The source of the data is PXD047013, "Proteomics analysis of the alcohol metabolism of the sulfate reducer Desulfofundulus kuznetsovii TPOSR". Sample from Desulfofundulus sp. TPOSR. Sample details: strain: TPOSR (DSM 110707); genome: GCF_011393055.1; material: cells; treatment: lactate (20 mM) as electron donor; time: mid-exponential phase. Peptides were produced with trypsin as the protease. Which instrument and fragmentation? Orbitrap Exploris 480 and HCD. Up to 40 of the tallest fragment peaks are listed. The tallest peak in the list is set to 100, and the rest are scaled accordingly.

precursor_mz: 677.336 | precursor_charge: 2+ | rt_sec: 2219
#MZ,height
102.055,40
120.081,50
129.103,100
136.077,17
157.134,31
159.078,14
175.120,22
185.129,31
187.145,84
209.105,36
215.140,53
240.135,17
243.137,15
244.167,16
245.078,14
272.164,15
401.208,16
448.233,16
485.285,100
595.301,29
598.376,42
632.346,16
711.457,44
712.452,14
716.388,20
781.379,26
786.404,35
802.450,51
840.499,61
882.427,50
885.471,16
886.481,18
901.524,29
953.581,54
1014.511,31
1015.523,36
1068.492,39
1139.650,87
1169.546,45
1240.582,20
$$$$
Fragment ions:
mz,ion
882.427,y6
120.081,F immonium
1169.546,y9
102.055,E immonium
1068.492,y8
185.129,b2
157.134,a2
595.301,y4
781.379,y5
175.120,y1
1240.582,y10
448.233,y3
Putative peptide: LATGETWFWSR, probability 0.99
Elemental formula: C64H88N16O17
Bond coverage: 8 of 10
Protein: Histidine biosynthesis bifunctional protein HisIE (hisI, A0A1M6IUC1)
Residues: 43-53
Precursor neutral mass: 1352.657 Da